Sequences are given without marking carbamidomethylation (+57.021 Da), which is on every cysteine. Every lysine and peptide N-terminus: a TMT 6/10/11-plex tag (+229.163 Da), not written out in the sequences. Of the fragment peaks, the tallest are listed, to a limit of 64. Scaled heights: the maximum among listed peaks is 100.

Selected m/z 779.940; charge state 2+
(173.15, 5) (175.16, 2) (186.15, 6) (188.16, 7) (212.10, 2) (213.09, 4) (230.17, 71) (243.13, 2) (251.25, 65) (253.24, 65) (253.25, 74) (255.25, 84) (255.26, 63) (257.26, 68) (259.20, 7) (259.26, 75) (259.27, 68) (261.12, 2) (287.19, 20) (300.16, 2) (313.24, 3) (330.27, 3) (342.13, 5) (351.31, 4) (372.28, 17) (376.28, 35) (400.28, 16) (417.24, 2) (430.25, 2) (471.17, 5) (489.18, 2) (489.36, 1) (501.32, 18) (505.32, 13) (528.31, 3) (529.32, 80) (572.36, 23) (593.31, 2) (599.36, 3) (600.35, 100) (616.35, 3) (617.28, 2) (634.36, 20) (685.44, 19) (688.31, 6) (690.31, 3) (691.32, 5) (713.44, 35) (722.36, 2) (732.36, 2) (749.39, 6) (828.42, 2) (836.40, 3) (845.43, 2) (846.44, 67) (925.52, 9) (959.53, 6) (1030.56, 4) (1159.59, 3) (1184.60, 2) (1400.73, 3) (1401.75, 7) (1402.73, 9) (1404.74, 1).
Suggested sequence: GLEAIPDEEK
P(correct): 0.99
Modifications: only the fixed ones | Bond coverage: 9 of 9 | Organism: Mytilus galloprovincialis | Neutral mass: 1557.865 Da
Annotated peaks:
mz,ion
230.17,tag ion
259.20,a1
287.19,b1
342.13,internal PDE
372.28,a2
376.28,y1
400.28,b2
471.17,internal PDEE
501.32,a3
505.32,y2
529.32,b3
572.36,a4
600.35,b4
616.35,y3-H2O
634.36,y3
685.44,a5
713.44,b5
732.36,y4-NH3
749.39,y4
828.42,y5-H2O
846.44,y5
925.52,b7
959.53,y6
1030.56,y7

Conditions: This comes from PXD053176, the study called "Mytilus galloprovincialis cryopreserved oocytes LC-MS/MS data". The biological source of the sample is Mytilus galloprovincialis. The sample: material: oocytes; multiplexed conditions: seawater control, DMSO 1.5 M, ethylene glycol 1.5 M, each cryoprotectant with flash freezing or monitored slow freezing; fraction: 2. Digestion of the proteins employed trypsin. Instrument of acquisition: LTQ Orbitrap Elite.